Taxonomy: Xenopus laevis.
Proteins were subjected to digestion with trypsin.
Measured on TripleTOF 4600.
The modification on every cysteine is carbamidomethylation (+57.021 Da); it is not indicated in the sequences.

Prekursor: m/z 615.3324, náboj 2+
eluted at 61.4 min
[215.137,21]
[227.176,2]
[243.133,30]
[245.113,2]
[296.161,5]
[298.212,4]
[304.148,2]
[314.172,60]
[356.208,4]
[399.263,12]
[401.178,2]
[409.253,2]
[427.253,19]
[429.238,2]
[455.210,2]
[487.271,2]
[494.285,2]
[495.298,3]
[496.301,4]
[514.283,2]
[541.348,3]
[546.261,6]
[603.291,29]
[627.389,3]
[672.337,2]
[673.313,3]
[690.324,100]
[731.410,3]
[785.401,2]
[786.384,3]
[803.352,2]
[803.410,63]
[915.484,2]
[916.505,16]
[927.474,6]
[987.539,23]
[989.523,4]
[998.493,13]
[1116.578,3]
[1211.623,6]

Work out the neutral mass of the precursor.
Using (m/z − 1.00728) × 2, the mass is 1228.650 Da.

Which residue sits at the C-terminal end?
R, that is, arginine.

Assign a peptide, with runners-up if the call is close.
LEALISGGGQER (prob. 0.99)

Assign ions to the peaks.
y7 at 690.324 | y8 at 803.410 | b3 at 314.172 | b2 at 243.133 | y6 at 603.291 | y10 at 987.539 | a2 at 215.137 | b4 at 427.253 | y9 at 916.505 | a4 at 399.263 | y5 at 546.261 | b3-H2O at 296.161 | y8-NH3 at 786.384 | y11 at 1116.578 | b6 at 627.389 | int LI at 227.176 | b4-H2O at 409.253 | y8-H2O at 785.401